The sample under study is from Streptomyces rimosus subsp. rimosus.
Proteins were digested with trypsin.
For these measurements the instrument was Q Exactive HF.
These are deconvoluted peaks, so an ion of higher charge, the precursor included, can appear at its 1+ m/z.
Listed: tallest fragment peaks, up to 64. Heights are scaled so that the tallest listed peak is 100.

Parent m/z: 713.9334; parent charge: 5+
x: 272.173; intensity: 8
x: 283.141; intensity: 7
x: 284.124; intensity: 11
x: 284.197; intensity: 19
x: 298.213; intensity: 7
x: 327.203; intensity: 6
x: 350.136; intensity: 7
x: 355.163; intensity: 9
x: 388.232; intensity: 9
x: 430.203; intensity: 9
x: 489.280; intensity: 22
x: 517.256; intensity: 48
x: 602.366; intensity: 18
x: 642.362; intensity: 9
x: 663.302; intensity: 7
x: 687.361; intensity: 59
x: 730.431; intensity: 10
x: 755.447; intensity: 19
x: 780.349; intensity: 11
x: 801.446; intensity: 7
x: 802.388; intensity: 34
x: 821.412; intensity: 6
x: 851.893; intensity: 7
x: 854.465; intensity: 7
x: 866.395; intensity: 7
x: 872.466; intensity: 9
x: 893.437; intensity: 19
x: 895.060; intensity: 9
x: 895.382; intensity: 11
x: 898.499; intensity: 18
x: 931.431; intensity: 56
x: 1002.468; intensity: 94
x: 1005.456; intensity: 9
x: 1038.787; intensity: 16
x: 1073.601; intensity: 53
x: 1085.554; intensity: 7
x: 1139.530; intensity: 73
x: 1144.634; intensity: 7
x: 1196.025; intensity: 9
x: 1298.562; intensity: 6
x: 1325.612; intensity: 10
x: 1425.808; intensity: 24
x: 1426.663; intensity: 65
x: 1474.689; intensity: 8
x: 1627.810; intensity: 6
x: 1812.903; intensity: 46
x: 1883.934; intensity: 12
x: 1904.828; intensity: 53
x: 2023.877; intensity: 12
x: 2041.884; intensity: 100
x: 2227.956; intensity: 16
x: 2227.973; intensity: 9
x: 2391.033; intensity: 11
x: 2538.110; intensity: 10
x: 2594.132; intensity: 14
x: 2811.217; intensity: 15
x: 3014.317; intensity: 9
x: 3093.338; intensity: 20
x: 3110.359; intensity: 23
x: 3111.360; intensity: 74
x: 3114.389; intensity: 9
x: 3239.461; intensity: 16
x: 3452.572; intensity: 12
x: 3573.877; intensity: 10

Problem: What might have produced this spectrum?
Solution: INVKPGFGASGFYWHSDFETWHAEDGLPNMR (99%)

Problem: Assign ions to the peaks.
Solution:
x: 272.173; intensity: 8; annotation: ?
x: 283.141; intensity: 7; annotation: ?
x: 284.124; intensity: 11; annotation: ?
x: 284.197; intensity: 19; annotation: ?
x: 298.213; intensity: 7; annotation: ?
x: 327.203; intensity: 6; annotation: b(3)
x: 350.136; intensity: 7; annotation: internal SDF
x: 355.163; intensity: 9; annotation: ?
x: 388.232; intensity: 9; annotation: ?
x: 430.203; intensity: 9; annotation: ?
x: 489.280; intensity: 22; annotation: ?
x: 517.256; intensity: 48; annotation: y(4)
x: 602.366; intensity: 18; annotation: ?
x: 642.362; intensity: 9; annotation: ?
x: 663.302; intensity: 7; annotation: y(11)(2+)
x: 687.361; intensity: 59; annotation: y(6)
x: 730.431; intensity: 10; annotation: ?
x: 755.447; intensity: 19; annotation: ?
x: 780.349; intensity: 11; annotation: ?
x: 801.446; intensity: 7; annotation: ?
x: 802.388; intensity: 34; annotation: y(7)
x: 821.412; intensity: 6; annotation: ?
x: 851.893; intensity: 7; annotation: y(14)(2+)
x: 854.465; intensity: 7; annotation: ?
x: 866.395; intensity: 7; annotation: ?
x: 872.466; intensity: 9; annotation: ?
x: 893.437; intensity: 19; annotation: ?
x: 895.060; intensity: 9; annotation: ?
x: 895.382; intensity: 11; annotation: ?
x: 898.499; intensity: 18; annotation: ?
x: 931.431; intensity: 56; annotation: y(8)
x: 1002.468; intensity: 94; annotation: y(9)
x: 1005.456; intensity: 9; annotation: y(26)(3+)
x: 1038.787; intensity: 16; annotation: ?
x: 1073.601; intensity: 53; annotation: ?
x: 1085.554; intensity: 7; annotation: ?
x: 1139.530; intensity: 73; annotation: y(10)
x: 1144.634; intensity: 7; annotation: ?
x: 1196.025; intensity: 9; annotation: y(19)(2+)
x: 1298.562; intensity: 6; annotation: ?
x: 1325.612; intensity: 10; annotation: y(11)
x: 1425.808; intensity: 24; annotation: ?
x: 1426.663; intensity: 65; annotation: y(12)
x: 1474.689; intensity: 8; annotation: ?
x: 1627.810; intensity: 6; annotation: ?
x: 1812.903; intensity: 46; annotation: ?
x: 1883.934; intensity: 12; annotation: ?
x: 1904.828; intensity: 53; annotation: y(16)
x: 2023.877; intensity: 12; annotation: y(17)-H2O
x: 2041.884; intensity: 100; annotation: y(17)
x: 2227.956; intensity: 16; annotation: y(18)
x: 2227.973; intensity: 9; annotation: ?
x: 2391.033; intensity: 11; annotation: y(19)
x: 2538.110; intensity: 10; annotation: y(20)
x: 2594.132; intensity: 14; annotation: ?
x: 2811.217; intensity: 15; annotation: ?
x: 3014.317; intensity: 9; annotation: y(26)
x: 3093.338; intensity: 20; annotation: y(27)-H2O
x: 3110.359; intensity: 23; annotation: ?
x: 3111.360; intensity: 74; annotation: y(27)
x: 3114.389; intensity: 9; annotation: ?
x: 3239.461; intensity: 16; annotation: y(28)
x: 3452.572; intensity: 12; annotation: y(30)
x: 3573.877; intensity: 10; annotation: ?

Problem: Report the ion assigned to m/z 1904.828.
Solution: That's y(16) at m/z 1904.828, in other words the last 16 residues (SDFETWHAEDGLPNMR), charge 1+.